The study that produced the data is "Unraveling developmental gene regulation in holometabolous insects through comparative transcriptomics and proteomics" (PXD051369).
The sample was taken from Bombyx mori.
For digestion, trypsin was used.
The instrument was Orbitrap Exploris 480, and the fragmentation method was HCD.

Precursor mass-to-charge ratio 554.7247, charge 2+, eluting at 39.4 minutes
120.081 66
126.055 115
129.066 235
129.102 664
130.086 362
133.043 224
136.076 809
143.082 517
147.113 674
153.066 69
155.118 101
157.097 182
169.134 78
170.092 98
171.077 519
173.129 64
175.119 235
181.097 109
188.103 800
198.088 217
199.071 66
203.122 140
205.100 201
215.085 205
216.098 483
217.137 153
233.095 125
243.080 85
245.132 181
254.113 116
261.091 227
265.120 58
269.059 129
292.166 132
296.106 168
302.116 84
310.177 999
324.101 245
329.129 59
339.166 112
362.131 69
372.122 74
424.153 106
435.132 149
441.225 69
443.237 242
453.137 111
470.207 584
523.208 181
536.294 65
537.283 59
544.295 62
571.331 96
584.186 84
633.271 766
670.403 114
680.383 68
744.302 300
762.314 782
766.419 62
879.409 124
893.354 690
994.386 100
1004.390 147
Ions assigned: 129.102 y1-H2O+ | 130.086 y1-NH3+ | 133.043 imm(C(cam)) | 136.076 imm(Y) | 147.113 y1+ | 188.103 a2+ | 198.088 b2-H2O+ | 199.071 b2-NH3+ | 205.100 int. TM-CO | 215.085 int. TM-H2O | 216.098 b2+ | 233.095 int. TM | 243.080 int. ME-H2O | 261.091 int. ME | 292.166 y2-H2O+ | 296.106 int. YC(+57.02)-CO | 310.177 y2+ | 324.101 int. YC(+57.02) | 329.129 b3-H2O+ | 424.153 int. MEY | 470.207 y3+ | 584.186 int. MEYC(+57.02) | 633.271 y4+ | 744.302 y5-H2O+ | 762.314 y5+ | 893.354 y6+
Rank 1: NTMEYC(+57.02)YK
Est. probability: 0.99
Modifications: carbamidomethylation on C6 | Monoisotopic mass: 1107.4365 Da | Precursor mass error: -1.5 ppm | Observed mass: 1107.435 Da | Residues whose order the peaks leave open: N1-T2